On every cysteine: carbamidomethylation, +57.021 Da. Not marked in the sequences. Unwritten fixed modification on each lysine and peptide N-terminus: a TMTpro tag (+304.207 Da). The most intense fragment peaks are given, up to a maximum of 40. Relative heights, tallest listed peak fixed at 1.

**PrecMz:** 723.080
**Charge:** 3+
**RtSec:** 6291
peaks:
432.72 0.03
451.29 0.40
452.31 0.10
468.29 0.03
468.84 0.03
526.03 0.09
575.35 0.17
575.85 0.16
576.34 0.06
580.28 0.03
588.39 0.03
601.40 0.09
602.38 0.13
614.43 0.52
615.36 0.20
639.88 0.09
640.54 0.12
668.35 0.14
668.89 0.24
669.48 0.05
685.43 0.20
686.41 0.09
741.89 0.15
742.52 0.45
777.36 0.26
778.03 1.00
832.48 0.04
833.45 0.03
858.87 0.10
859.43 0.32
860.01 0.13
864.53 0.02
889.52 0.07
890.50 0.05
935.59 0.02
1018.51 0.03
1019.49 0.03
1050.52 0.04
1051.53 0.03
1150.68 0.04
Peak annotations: 614.43 -> y2, 451.29 -> y1, 859.43 -> b13^2, 777.36 -> b12^2, 615.36 -> y2 13C, 685.43 -> y3, 575.35 -> b8^2, 741.89 -> b11^2, 668.35 -> b10^2 or y3-NH3, 452.31 -> y1 13C, 639.88 -> b9^2, 686.41 -> y3 13C, 526.03 -> b7^2, 889.52 -> y5, 890.50 -> y5 13C, 832.48 -> y4, 1050.52 -> b7, 1018.51 -> y6, 588.39 -> b3, 833.45 -> y4 13C, 1019.49 -> y6 13C, 1051.53 -> b7 13C, 935.59 -> b6, 864.53 -> b5
Candidates, best first:
#1 IAVYLADVEGFAYK: very high
Chemical formula: C91[13C]14H161N17[15N]4O27 | Bond coverage: 10 of 13 | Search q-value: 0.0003 | Precursor neutral mass: 2166.218 Da

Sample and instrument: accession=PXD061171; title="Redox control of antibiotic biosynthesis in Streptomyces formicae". The sample analysed here came from Streptomyces formicae. Recorded for this sample: material: whole-cell biomass; medium: SFM agar; time: 5 days growth. Proteolysis: trypsin. Instrument: Orbitrap Eclipse (fragmentation by CID). Fragment masses are of low resolution, good to about 0.5 m/z.